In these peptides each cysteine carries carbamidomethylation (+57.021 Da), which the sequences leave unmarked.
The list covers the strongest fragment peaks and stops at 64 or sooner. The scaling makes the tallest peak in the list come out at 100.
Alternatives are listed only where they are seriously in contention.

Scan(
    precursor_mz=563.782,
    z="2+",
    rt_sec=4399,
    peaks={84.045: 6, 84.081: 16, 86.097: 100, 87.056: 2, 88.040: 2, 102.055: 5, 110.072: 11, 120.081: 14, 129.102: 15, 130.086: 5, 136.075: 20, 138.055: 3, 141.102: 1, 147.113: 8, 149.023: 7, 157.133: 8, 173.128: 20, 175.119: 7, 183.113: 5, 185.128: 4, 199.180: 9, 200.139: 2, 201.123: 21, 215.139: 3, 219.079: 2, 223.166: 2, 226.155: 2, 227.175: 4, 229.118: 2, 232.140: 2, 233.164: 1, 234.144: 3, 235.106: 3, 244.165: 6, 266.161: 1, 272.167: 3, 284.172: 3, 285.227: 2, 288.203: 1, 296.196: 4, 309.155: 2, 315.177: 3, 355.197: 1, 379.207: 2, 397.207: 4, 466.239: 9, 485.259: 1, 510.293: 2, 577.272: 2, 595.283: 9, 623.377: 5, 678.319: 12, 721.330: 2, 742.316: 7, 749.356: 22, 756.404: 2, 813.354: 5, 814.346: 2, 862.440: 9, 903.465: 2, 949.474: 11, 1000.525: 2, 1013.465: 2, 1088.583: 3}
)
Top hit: ISLAM(+15.99)ESFGR, probability 99%
Modified residues: oxidation on M5; Formula: C48H79N13O16S; Intensity explained: 64%; Bonds covered: 9 of 9; Protein: T-complex protein 1 subunit beta (G4VQK1); Organism: Schistosoma mansoni
Interpreted peaks: imm L/I (86.097); y7-CH4SO (749.356); b2 (201.123); a2 (173.128); imm F (120.081); y6-CH4SO (678.319); y9-CH4SO (949.474); y4 (466.239); y8-CH4SO (862.440); y5 (595.283); int(LA-CO) (157.133); y1 (175.119); y6 (742.316); imm E-H2O (84.045); y7 (813.354); imm E (102.055); b2-H2O (183.113); b3-H2O (296.196); int(LA) (185.128); int(SF) (235.106); y3 (379.207); y9 (1013.465); int(AM(+15.99)) (219.079); y2 (232.140); y5-H2O (577.272)

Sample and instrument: Origin (species): Schistosoma mansoni. Sample details: material: male posterior third (back end); time: adult, 45 days after mouse infection; sex: male. Peptides were produced with trypsin as the protease.